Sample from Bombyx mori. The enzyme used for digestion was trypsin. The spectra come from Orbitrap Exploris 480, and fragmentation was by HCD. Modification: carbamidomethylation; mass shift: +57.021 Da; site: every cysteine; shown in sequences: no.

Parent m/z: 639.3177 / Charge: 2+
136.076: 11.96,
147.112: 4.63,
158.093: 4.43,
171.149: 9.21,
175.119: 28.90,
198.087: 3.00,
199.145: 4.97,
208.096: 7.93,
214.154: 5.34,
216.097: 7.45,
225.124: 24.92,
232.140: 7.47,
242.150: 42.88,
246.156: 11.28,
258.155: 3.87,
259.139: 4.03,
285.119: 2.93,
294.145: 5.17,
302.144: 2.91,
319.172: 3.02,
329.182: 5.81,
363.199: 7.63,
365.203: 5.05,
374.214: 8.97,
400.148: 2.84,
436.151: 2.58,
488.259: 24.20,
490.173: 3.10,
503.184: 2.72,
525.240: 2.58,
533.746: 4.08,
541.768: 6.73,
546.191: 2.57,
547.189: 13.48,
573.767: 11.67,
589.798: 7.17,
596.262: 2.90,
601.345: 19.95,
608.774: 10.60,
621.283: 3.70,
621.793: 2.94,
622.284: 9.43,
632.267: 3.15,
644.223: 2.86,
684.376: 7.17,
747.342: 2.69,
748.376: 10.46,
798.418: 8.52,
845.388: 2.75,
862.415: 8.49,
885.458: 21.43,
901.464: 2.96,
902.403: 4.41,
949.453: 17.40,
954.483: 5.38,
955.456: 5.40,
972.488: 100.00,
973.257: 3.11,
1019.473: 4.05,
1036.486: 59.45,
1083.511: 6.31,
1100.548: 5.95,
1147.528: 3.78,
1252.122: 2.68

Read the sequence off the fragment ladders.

A precursor at m/z 639.3177 with charge 2+ means a neutral mass of 1276.621 Da.

y ions read from the C-terminal end; the starting point is water plus a proton (19.018):
y1 175.119: +156.101 = R
y2 246.156: +71.037 = A
y3 374.214: +128.058 = Q
y4 488.259: +114.045 = N
y5 601.345: +113.086 = L/I
y6 748.376: +147.031 = M(+15.99)
y7 862.415: +114.039 = N
y8 949.453: +87.038 = S
y9 1036.486: +87.033 = S
Step from the last y ion to MH+: 241.14 = possibly L/I + Q

Series: b; read from: N-terminus; start: a proton (1.007):
b2 242.150: +241.143 = possibly L/I + Q
b3 329.182: +87.032 = S

That gives [241.143 Da]SSNM[Oxidation]LNQAR; these steps do not settle the rest. Read L as L or I.

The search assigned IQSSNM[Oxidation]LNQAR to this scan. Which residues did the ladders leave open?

The gap of 241.143 is IQ, calculated 241.143.
The peptide's calculated mass is 1276.619 Da.

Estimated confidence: 0.99
Assignments:
mz,ion
158.09,y(1)-17
175.12,y(1)
198.09,int. QS-18
214.15,a(2)
216.10,int. QS
225.12,b(2)-17
242.15,b(2)
246.16,y(2)
329.18,b(3)
374.21,y(3)
436.15,int. SSNM[Oxidation]
488.26,y(4)
573.77,y(10)-18^2+
601.35,y(5)
684.38,y(6)-64
748.38,y(6)
798.42,y(7)-64
845.39,y(7)-17
862.42,y(7)
885.46,y(8)-64
949.45,y(8)
972.49,y(9)-64
1036.49,y(9)
1100.55,y(10)-64
1147.53,y(10)-17